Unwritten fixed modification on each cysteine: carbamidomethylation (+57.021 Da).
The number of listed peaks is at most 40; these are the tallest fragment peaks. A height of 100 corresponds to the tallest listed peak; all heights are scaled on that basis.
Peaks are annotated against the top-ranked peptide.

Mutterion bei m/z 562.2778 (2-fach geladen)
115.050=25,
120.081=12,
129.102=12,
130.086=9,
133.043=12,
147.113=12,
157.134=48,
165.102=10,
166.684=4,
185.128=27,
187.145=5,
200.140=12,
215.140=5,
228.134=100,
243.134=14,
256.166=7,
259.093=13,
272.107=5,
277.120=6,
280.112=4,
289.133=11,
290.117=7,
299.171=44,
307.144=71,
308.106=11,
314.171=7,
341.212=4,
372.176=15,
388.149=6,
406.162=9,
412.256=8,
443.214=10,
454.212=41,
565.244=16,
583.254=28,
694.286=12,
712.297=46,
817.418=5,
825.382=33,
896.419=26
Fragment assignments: 147.11 = y1 | 307.14 = y2 | 454.21 = y3 | 583.25 = y4 | 712.30 = y5 | 825.38 = y6 | 896.42 = y7 | 115.05 = b1 | 228.13 = b2 | 299.17 = b3 | 412.26 = b4 | 129.10 = y1-18 | 130.09 = y1-17 | 289.13 = y2-18 | 290.12 = y2-17 | 565.24 = y4-18 | 694.29 = y5-18 | 200.14 = a2 | 157.13 = internal-LA-28 | 185.13 = internal-LA | 215.14 = internal-IE-28 | 243.13 = internal-IE | 259.09 = internal-EE | 277.12 = internal-EF | 280.11 = internal-FC-28 | 308.11 = internal-FC | 314.17 = internal-AIE | 372.18 = internal-IEE | 388.15 = internal-EEF-18 | 406.16 = internal-EEF | 443.21 = internal-AIEE | 120.08 = immonium F | 133.04 = immonium C(cam)
Top hit: [+43.0058]-ALAIEEFCK [99%]
Formula: C49H78N12O16S; Monoisotopic mass: 1122.5379 Da; Intensity explained: 95%; Cleavages seen: 8 of 8; Protein match: Palmitoyl-protein thioesterase ABHD10, mitochondrial (ABHD10, Q9NUJ1); Protein positions: 93-101; Neutral mass: 1122.541 Da

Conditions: Species: Homo sapiens. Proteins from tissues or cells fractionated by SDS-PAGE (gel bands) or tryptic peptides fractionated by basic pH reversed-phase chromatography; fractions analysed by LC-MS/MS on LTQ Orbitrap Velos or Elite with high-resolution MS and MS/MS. The sample: clinical group: histologically normal; time: adult; material: kidney; extract: basic reversed-phase peptide fractionation; method: basic reversed-phase fractionation, LTQ Orbitrap Velos; fraction: 07. The digesting enzyme was trypsin. MS2 fragmentation method: HCD.